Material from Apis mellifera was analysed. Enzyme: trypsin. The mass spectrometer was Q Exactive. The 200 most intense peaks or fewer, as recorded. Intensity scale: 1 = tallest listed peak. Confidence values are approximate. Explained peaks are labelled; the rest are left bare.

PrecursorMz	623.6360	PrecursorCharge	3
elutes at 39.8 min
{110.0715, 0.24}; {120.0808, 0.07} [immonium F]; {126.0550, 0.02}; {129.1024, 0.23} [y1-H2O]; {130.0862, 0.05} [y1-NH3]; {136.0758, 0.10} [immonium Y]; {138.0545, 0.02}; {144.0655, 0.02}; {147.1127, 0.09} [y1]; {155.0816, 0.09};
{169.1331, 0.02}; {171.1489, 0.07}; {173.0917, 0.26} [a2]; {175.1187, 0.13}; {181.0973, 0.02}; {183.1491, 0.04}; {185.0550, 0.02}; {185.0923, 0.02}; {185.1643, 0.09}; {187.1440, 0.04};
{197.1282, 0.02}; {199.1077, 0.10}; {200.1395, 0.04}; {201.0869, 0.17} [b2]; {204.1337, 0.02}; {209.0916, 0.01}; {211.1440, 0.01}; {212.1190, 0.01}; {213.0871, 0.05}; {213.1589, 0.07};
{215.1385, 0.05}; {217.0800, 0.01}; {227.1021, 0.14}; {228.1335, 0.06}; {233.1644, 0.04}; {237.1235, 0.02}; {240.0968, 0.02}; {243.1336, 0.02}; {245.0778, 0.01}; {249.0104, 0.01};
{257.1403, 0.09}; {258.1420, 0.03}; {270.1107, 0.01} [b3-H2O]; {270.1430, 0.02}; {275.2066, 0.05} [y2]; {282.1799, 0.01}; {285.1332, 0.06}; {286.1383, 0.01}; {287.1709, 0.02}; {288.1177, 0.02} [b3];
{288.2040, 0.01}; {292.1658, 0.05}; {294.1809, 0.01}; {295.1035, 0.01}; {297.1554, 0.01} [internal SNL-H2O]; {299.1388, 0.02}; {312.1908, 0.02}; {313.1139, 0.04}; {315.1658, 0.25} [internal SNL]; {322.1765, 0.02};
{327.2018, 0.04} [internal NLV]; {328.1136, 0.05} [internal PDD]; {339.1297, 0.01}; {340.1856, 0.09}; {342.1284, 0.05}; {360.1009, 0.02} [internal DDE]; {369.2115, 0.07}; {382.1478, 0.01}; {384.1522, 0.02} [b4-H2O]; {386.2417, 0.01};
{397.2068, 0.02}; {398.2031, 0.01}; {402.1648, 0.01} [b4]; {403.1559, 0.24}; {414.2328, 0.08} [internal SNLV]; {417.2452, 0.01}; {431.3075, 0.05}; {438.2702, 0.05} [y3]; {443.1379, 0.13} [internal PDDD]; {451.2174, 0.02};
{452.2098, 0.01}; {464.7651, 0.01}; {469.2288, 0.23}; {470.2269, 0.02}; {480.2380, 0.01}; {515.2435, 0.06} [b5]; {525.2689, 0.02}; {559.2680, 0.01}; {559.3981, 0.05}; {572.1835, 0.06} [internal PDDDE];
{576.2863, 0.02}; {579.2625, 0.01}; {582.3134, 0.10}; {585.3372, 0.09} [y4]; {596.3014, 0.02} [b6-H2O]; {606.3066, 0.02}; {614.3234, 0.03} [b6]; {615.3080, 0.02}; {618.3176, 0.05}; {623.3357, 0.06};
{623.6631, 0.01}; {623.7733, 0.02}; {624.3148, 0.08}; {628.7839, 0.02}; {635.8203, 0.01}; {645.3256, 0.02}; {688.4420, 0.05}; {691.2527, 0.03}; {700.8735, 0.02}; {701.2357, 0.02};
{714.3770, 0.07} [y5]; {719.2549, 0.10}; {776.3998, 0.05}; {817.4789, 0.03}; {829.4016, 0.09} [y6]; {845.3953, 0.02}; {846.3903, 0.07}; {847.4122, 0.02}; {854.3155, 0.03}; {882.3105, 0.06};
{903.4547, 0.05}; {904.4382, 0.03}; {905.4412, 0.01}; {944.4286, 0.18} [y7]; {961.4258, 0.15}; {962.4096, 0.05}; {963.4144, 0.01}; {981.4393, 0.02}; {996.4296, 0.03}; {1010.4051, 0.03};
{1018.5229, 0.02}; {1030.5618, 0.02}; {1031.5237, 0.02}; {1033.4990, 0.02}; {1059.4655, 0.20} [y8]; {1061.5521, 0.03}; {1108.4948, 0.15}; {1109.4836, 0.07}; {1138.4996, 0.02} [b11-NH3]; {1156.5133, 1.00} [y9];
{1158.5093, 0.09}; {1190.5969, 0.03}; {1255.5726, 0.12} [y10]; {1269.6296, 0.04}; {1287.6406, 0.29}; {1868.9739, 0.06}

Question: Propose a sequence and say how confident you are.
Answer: AESNLVVPDDDEFYKK
Match probability: 99%
Other possibilities: none in contention

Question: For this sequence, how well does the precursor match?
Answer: Against the calculated m/z of 623.6353, the error is +1.2 ppm.

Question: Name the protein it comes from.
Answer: Alpha-tocopherol transfer protein isoform X1 (727007, A0A7M7FZI2), residues 70 to 85.